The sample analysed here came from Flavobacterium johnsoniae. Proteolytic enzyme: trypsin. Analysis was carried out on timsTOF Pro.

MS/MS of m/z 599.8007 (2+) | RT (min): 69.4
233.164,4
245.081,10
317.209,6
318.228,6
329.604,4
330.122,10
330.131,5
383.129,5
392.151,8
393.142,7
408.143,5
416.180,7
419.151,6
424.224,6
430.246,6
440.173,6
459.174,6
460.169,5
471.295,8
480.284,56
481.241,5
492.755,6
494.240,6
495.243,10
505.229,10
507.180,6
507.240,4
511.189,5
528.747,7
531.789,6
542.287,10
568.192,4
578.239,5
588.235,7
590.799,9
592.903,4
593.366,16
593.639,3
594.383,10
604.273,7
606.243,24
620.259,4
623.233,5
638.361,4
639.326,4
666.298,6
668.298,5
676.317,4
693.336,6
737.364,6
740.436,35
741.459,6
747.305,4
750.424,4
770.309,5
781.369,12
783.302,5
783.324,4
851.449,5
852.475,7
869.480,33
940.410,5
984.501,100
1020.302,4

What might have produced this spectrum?
DVDEFIYIGK
ID confidence: high, 99%

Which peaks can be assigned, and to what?
330.13 -> b3, 424.22 -> int(FIY), 459.17 -> b4, 480.28 -> y4, 492.76 -> y8²⁺, 505.23 -> int(DEFI), 542.29 -> y9²⁺, 588.24 -> b5-H2O, 590.80 -> precursor-H2O²⁺, 593.37 -> y5, 606.24 -> b5, 740.44 -> y6, 869.48 -> y7, 984.50 -> y8